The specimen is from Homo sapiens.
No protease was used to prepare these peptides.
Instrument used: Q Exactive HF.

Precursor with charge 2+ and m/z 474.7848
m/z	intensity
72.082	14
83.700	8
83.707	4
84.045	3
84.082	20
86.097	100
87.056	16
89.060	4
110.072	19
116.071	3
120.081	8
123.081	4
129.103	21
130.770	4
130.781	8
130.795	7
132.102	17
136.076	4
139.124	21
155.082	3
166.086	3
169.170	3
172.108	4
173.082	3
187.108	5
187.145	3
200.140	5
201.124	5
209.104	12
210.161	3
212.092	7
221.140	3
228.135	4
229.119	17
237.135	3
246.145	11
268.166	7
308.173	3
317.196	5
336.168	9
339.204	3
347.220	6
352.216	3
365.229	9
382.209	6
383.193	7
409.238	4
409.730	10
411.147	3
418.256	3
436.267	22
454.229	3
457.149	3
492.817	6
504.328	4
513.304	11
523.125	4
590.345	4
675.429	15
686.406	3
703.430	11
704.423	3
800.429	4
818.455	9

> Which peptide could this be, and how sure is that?
KVHAPGLNL - confident, 99%

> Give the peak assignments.
72.082 = Imm-V, 84.082 = Imm-K-NH3, 86.097 = Imm-L/I, 87.056 = Imm-N, 110.072 = Imm-H, 132.102 = y1, 155.082 = int PG, 209.104 = int HA, 210.161 = b2-H2O, 228.135 = y2-H2O, 229.119 = y2-NH3, 237.135 = int VH, 246.145 = y2, 268.166 = int PGL, 308.173 = int VHA, 339.204 = int APGL, 347.220 = b3-H2O, 352.216 = b7++, 365.229 = b3, 382.209 = int PGLN, 409.238 = b8++, 418.256 = b4-H2O, 436.267 = b4, 513.304 = y5, 590.345 = b6, 675.429 = a7, 703.430 = b7

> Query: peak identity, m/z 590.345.
You are looking at b6 at m/z 590.345, which corresponds to the first 6 residues (KVHAPG), charge 1+.

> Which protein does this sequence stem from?
Neuroblast differentiation-associated protein AHNAK (AHNAK, Q09666), residues 5323 to 5331.

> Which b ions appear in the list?
b3, b4, b6, b7 and b8.

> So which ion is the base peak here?
Ion: Imm-L/I. m/z: 86.097. Corresponds to the immonium ion of leucine or isoleucine.